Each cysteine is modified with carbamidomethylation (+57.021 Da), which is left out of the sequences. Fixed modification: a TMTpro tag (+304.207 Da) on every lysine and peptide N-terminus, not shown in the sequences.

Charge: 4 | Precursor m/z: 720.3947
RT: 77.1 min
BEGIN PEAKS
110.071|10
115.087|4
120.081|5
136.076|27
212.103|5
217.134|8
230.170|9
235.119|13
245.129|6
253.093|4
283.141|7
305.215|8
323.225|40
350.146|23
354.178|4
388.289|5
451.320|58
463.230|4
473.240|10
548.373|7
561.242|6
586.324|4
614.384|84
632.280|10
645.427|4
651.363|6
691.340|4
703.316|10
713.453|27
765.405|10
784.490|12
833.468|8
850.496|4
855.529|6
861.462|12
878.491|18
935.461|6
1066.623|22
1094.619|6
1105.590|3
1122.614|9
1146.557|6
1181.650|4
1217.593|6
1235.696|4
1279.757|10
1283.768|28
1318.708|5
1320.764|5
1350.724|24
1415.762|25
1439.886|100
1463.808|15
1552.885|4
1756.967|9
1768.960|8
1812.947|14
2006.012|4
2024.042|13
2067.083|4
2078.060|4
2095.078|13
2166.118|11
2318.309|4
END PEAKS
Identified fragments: 451.320 [y1], 614.384 [y2], 713.453 [y3], 784.490 [y4], 855.529 [y5], 1066.623 [y7], 1181.650 [y8], 1318.708 [y9], 1415.762 [y10], 1756.967 [y13], 586.324 [y13(3+)], 878.491 [b6], 1122.614 [b8], 1235.696 [b9], 1350.724 [b10], 1463.808 [b11], 1812.947 [b14], 2024.042 [b16], 2095.078 [b17], 2166.118 [b18], 861.462 [b6-NH3], 1105.590 [b8-NH3], 2078.060 [b17-NH3], 850.496 [a6], 1094.619 [a8], 2067.083 [a17], 212.103 [internal-NP], 217.134 [internal-PF-CO], 235.119 [internal-PH], 245.129 [internal-PF], 253.093 [internal-HD], 283.141 [internal-PNA], 350.146 [internal-PHD], 354.178 [internal-PNAA], 463.230 [internal-DIPH], 473.240 [internal-PFLD], 561.242 [internal-PHDPN], 632.280 [internal-PHDPNA], 110.071 [H immonium], 120.081 [F immonium], 136.076 [Y immonium], 305.215 [tag ion]
Interpretation: IGSTTNPFLDIPHDPNAAVYK
Assignment confidence: confident, 99%
Modifications: only the fixed ones; Calculated mass: 2877.5522 Da; Cleavages seen: 13 of 20; Protein: Pleckstrin and Sec7 domain containing 3 (Psd3, A0A8I5Y8H6); Species: Rattus norvegicus

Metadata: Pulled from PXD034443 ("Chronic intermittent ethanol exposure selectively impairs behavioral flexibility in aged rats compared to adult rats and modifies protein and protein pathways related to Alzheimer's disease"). Taxonomy: Rattus norvegicus. Conditions of this sample: material: hippocampus; time: young adult (8 weeks old at start); tmt mix: ethanol gavage and water gavage rats; fraction: 9. Peptides were generated by digestion with trypsin. The instrument in this experiment was Q Exactive HF.